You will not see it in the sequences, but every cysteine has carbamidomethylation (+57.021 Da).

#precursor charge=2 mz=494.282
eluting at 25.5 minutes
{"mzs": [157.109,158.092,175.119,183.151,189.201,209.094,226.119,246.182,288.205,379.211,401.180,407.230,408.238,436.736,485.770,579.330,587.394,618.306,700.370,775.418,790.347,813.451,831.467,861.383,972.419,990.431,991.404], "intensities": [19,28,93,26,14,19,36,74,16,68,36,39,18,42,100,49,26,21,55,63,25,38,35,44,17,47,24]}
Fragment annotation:
175.119: y(1) +R
288.205: y(2) +L
587.394: y(5) +TVV
831.467: y(7) +ED
401.180: b(3) +RED
700.370: b(6) +TVV
813.451: b(7) +L
407.230: b(7)(2+)
157.109: y(1)-18
158.092: y(1)-17
485.770: precursor-17(2+)
Top hit: REDTVVLR
Estimated probability: 0.98
Competing matches: none in contention
Mods: none
Chemical formula: C41H74N14O14
Explained intensity: 45%
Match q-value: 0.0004
Protein's organism: Aquifex aeolicus
Measured neutral mass: 986.549 Da
Residues whose order the peaks leave open: E2-D3, T4-V6

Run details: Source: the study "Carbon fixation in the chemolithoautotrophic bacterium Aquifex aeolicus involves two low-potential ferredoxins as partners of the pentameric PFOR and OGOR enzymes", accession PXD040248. The sample was taken from Aquifex aeolicus. Recorded for this sample: strain: VF5; material: cells; medium: SME mineral medium with H2/CO2 and thiosulfate; time: late exponential phase; extract: soluble fraction. Protease used: trypsin. The fragmentation method was HCD, and the measurements were made on Q Exactive.